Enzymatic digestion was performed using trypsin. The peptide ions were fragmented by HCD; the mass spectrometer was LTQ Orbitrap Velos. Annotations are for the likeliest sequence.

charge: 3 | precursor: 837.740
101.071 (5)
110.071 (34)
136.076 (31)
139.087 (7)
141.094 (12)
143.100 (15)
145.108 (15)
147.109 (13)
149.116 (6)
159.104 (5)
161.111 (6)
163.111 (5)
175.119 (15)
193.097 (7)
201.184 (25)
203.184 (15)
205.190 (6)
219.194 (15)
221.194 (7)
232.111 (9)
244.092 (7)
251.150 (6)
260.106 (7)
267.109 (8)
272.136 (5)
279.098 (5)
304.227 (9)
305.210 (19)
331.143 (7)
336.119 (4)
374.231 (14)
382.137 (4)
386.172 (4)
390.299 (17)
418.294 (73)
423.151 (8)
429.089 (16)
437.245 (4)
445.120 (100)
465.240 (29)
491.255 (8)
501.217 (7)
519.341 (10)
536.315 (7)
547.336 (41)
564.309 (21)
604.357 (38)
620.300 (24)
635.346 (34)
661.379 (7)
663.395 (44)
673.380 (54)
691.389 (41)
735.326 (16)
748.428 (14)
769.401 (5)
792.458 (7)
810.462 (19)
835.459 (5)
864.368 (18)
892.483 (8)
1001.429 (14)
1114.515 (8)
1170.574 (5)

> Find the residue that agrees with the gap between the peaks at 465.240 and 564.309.
Between the peaks lies a gap of 99.069, matching valine (V), for which the residue mass is 99.068.

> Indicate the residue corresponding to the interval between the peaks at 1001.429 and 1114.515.
The step is 113.086; leucine or isoleucine (L/I) has residue mass 113.084 and matches it.

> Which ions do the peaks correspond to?
y1 175.12, y4 491.26, y5 620.30, y6 735.33, y7 864.37, y8 1001.43, y8++ 501.22, y9 1114.52, b1 465.24, b2 564.31, b3 635.35, b4 748.43, b5 835.46, b6 892.48, b8 1170.57, y2-NH3 272.14, a1 437.25, a2 536.32, int(GYD) 336.12, int(HED) 382.14, int(SGYD) 423.15, Q immonium 101.07, H immonium 110.07, Y immonium 136.08, whole tag 305.21

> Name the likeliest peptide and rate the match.
1. (itraq8)-C(cam)VALSGYDQVLHEDETTNR, probability 0.99